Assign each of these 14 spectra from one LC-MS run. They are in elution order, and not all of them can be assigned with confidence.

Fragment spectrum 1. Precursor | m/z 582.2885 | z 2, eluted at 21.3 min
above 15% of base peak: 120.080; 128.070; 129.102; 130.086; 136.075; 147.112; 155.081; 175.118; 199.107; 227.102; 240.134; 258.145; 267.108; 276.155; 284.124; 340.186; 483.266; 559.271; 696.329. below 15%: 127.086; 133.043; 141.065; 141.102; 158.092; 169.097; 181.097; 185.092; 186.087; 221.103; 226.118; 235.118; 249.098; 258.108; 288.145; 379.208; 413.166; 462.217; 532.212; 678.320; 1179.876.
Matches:
- [Delta:H(2)C(2)]-EAIQHPADEK 90%
Marked peaks: 147.11 = y1, 276.16 = y2, 462.22 = y4, 559.27 = y5, 696.33 = y6, 227.10 = b2, 340.19 = b3, 129.10 = y1-H2O, 130.09 = y1-NH3, 258.15 = y2-H2O, 678.32 = y6-H2O, 128.07 = a1, 199.11 = a2, 141.10 = internal PA-CO, 169.10 = internal PA, 235.12 = internal HP, 284.12 = internal PAD, 379.21 = internal IQH, 413.17 = internal PADE

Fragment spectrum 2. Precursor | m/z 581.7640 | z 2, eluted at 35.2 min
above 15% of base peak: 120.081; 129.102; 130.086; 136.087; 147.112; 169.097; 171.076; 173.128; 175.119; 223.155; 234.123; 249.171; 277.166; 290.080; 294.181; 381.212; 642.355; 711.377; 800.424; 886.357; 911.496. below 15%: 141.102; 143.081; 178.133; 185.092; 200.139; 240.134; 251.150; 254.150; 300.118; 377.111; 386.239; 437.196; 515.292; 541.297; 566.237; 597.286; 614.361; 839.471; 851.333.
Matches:
- [Delta:H(2)C(2)]-LHC[Carbamidomethyl]ESESFK 90%
Marked peaks: 147.11 = y1, 294.18 = y2, 381.21 = y3, 597.29 = y5, 886.36 = y7, 277.17 = b2, 437.20 = b3, 566.24 = b4, 129.10 = y1-H2O, 130.09 = y1-NH3, 851.33 = b7-H2O, 249.17 = a2, 290.08 = internal C[Carbamidomethyl]E, 377.11 = internal C[Carbamidomethyl]ES, 120.08 = imm F

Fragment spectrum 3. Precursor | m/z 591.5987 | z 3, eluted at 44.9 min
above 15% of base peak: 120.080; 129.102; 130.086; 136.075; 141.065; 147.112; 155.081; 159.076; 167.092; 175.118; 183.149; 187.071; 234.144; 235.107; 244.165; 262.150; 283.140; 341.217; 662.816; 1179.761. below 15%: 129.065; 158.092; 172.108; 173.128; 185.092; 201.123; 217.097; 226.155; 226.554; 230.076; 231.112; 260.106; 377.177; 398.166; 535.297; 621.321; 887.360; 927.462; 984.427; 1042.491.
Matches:
- GEFDPGQDTYQH[Carbamidomethyl]PPK 90%
Marked peaks: 147.11 = y1, 244.17 = y2, 341.22 = y3, 535.30 = y4, 927.46 = y7, 1042.49 = y8, 662.82 = y11++, 187.07 = b2, 129.10 = y1-H2O, 130.09 = y1-NH3, 226.16 = y2-H2O, 159.08 = a2, 155.08 = internal PG, 283.14 = internal PGQ, 398.17 = internal DPGQ, 120.08 = imm F, 136.08 = imm Y

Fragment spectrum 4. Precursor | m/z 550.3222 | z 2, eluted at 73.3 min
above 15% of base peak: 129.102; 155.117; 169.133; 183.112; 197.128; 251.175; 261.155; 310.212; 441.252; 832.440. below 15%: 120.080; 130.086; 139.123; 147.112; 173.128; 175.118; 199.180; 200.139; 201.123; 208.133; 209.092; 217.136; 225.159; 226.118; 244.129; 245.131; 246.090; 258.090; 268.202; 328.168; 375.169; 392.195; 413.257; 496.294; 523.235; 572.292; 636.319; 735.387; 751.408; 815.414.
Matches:
- [Delta:H(2)C(2)]-IKPVLMMNK 85%
Marked peaks: 147.11 = y1, 261.16 = y2, 392.20 = y3, 523.24 = y4, 636.32 = y5, 735.39 = y6, 832.44 = y7, 268.20 = b2, 129.10 = y1-H2O, 130.09 = y1-NH3, 244.13 = y2-NH3, 375.17 = y3-NH3, 815.41 = y7-NH3, 251.18 = b2-NH3, 169.13 = internal PV-CO, 197.13 = internal PV, 217.14 = internal LM-CO, 245.13 = internal LM, 246.09 = internal MN, 310.21 = internal PVL, 441.25 = internal PVLM, 572.29 = internal PVLMM

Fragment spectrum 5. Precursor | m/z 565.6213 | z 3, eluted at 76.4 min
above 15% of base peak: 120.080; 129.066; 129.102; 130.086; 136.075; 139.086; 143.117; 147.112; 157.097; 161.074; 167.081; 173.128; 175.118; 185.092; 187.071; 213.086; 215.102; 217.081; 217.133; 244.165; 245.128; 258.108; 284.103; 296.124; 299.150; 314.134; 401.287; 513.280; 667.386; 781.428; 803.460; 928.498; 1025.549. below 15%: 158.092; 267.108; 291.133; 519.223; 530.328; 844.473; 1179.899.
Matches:
- [Delta:H(2)C(2)]-ASEAGEVPFNHEILR 90%
Marked peaks: 175.12 = y1, 401.29 = y3, 530.33 = y4, 667.39 = y5, 781.43 = y6, 928.50 = y7, 1025.55 = y8, 513.28 = y8++, 185.09 = b2, 314.13 = b3, 158.09 = y1-NH3, 167.08 = b2-H2O, 296.12 = b3-H2O, 157.10 = a2, 129.07 = internal AG, 187.07 = internal GE, 217.08 = internal SE, 217.13 = internal PF-CO, 245.13 = internal PF, 258.11 = internal EAG, 267.11 = internal HE, 120.08 = imm F

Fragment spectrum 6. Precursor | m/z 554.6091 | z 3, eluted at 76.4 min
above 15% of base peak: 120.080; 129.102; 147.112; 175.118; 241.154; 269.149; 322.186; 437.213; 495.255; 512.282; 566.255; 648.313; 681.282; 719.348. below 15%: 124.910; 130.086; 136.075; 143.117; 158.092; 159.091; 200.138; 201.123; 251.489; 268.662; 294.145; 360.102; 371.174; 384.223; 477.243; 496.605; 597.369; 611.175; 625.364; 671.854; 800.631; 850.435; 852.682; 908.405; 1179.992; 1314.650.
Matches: no peptide assigned

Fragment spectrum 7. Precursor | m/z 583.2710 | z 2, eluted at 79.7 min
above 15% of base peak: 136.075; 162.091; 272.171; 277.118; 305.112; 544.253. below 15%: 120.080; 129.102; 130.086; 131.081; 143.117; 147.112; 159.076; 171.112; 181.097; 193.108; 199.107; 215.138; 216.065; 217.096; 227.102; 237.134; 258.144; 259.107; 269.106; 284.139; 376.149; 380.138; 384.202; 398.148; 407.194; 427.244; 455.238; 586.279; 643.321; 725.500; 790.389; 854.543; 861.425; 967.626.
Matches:
- [Delta:H(2)C(2)]-DYAFVHMEK 85%
Marked peaks: 147.11 = y1, 407.19 = y3, 544.25 = y4, 643.32 = y5, 790.39 = y6, 861.43 = y7, 305.11 = b2, 376.15 = b3, 129.10 = y1-H2O, 130.09 = y1-NH3, 258.14 = y2-H2O, 277.12 = a2, 237.13 = internal VH, 269.11 = internal HM, 380.14 = internal HME-H2O, 384.20 = internal FVH, 398.15 = internal HME, 455.24 = internal AFVH, 120.08 = imm F, 136.08 = imm Y

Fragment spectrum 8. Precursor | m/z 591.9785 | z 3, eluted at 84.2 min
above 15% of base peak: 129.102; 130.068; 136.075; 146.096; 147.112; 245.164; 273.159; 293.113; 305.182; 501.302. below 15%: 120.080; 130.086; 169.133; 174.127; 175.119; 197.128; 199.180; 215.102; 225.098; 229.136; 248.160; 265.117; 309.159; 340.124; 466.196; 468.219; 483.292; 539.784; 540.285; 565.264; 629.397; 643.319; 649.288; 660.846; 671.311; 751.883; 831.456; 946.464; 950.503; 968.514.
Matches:
- [Delta:H(2)C(2)]-VFYELQHSDKPVGTK 85%
Marked peaks: 147.11 = y1, 248.16 = y2, 305.18 = y3, 501.30 = y5, 629.40 = y6, 831.46 = y8, 968.51 = y9, 273.16 = b2, 565.26 = b4, 129.10 = y1-H2O, 130.09 = y1-NH3, 483.29 = y5-H2O, 950.50 = y9-H2O, 539.78 = y10-H2O++, 660.85 = y12-H2O++, 245.16 = a2, 169.13 = internal PV-CO, 197.13 = internal PV, 225.10 = internal HS, 265.12 = internal YE-CO, 293.11 = internal YE, 340.12 = internal HSD, 468.22 = internal HSDK, 120.08 = imm F, 136.08 = imm Y, 540.29 = y10-H2O++ 13C

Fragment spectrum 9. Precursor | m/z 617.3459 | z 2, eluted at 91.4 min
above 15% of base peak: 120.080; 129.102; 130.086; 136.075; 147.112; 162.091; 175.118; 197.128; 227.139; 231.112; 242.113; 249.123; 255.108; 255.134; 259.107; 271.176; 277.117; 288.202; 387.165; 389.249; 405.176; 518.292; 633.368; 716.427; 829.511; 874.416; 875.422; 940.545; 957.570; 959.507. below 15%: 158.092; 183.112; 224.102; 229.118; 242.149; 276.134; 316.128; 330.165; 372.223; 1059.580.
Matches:
- [Delta:H(2)C(2)]-YSQLVVETIR 85%
Marked peaks: 175.12 = y1, 288.20 = y2, 389.25 = y3, 518.29 = y4, 716.43 = y6, 829.51 = y7, 957.57 = y8, 277.12 = b2, 405.18 = b3, 158.09 = y1-NH3, 271.18 = y2-NH3, 372.22 = y3-NH3, 940.55 = y8-NH3, 259.11 = b2-H2O, 387.17 = b3-H2O, 162.09 = a1, 249.12 = a2, 229.12 = internal VE, 242.15 = internal QL, 330.17 = internal VET, 136.08 = imm Y

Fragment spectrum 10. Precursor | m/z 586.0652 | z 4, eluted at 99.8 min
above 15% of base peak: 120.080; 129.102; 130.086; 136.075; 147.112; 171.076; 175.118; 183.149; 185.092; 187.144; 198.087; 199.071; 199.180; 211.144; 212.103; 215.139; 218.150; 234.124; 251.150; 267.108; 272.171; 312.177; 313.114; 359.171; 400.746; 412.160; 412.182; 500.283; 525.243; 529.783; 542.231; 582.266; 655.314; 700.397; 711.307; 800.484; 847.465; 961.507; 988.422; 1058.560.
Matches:
- [Delta:H(2)C(2)]-DGNVLLHEMQIQHPTASLIAK 35%
Marked peaks: 147.11 = y1, 218.15 = y2, 800.48 = y8, 400.75 = y8++, 199.07 = b2, 313.11 = b3, 412.18 = b4, 129.10 = y1-H2O, 130.09 = y1-NH3, 171.08 = a2

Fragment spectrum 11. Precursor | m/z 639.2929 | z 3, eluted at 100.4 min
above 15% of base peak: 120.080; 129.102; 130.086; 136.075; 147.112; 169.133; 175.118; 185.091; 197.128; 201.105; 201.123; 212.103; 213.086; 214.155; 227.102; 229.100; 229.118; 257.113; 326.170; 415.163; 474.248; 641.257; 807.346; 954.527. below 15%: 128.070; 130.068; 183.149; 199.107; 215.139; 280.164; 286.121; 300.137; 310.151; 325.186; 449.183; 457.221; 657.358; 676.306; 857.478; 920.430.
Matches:
- [Delta:H(2)C(2)]-AMADPEVQQIMSDPAMR 90%
Marked peaks: 175.12 = y1, 474.25 = y4, 676.31 = y6, 807.35 = y7, 920.43 = y8, 229.10 = b2, 300.14 = b3, 415.16 = b4, 641.26 = b6, 457.22 = y4-NH3, 201.11 = a2, 185.09 = internal DP-CO, 199.11 = internal PE-CO, 201.12 = internal EV-CO, 213.09 = internal DP, 227.10 = internal PE, 229.12 = internal EV, 326.17 = internal PEV

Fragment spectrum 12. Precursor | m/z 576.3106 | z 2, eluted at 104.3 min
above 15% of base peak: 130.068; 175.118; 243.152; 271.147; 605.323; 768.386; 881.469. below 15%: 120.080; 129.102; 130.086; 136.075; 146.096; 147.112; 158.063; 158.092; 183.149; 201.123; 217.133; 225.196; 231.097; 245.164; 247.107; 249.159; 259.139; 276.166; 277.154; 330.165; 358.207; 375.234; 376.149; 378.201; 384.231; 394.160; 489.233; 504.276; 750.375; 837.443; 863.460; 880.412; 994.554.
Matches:
- [Delta:H(2)C(2)]-MLLYTEVTR 90%
Marked peaks: 175.12 = y1, 276.17 = y2, 375.23 = y3, 504.28 = y4, 605.32 = y5, 768.39 = y6, 881.47 = y7, 994.55 = y8, 158.06 = b1, 271.15 = b2, 384.23 = b3, 158.09 = y1-NH3, 259.14 = y2-NH3, 358.21 = y3-NH3, 750.38 = y6-H2O, 863.46 = y7-H2O, 130.07 = a1, 243.15 = a2, 201.12 = internal VT, 231.10 = internal TE, 249.16 = internal LY-CO, 277.15 = internal LY, 330.17 = internal TEV, 376.15 = internal YTE-H2O, 378.20 = internal LYT, 394.16 = internal YTE, 136.08 = imm Y

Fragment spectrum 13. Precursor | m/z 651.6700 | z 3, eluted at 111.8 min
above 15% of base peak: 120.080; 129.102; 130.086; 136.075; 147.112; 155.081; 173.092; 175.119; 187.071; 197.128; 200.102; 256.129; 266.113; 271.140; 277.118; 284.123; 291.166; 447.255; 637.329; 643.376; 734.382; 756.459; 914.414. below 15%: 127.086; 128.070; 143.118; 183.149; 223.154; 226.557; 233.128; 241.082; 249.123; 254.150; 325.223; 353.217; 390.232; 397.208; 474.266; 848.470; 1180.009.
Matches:
- [Delta:H(2)C(2)]-EQLAQAMFDHIPVGVGSK 40%
Marked peaks: 147.11 = y1, 291.17 = y3, 390.23 = y4, 447.26 = y5, 643.38 = y7, 756.46 = y8, 284.12 = b2, 397.21 = b3, 129.10 = y1-H2O, 130.09 = y1-NH3, 266.11 = b2-H2O, 128.07 = a1, 256.13 = a2, 197.13 = internal PV, 200.10 = internal AQ, 254.15 = internal PVG, 271.14 = internal AQA, 353.22 = internal PVGV, 120.08 = imm F

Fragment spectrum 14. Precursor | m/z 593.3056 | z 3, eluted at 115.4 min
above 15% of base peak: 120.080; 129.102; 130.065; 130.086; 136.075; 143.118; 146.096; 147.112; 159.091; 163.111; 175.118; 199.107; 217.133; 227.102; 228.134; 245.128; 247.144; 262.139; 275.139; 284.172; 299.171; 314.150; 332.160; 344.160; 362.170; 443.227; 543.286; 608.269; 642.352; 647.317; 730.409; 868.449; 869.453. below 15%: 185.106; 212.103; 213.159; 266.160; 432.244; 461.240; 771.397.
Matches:
- [Delta:H(2)C(2)]-FASFEAQGALANIAVDK 40%
Marked peaks: 147.11 = y1, 262.14 = y2, 432.24 = y4, 730.41 = y7, 245.13 = b2, 332.16 = b3, 608.27 = b5, 129.10 = y1-H2O, 130.09 = y1-NH3, 314.15 = b3-H2O, 146.10 = a1, 217.13 = a2, 299.17 = internal LAN, 120.08 = imm F

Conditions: Source organism: Homo sapiens. The sample: strain: OCI-AML5; material: cells. Protease: trypsin. Tandem mass spectra were obtained on Q Exactive HF by means of HCD fragmentation.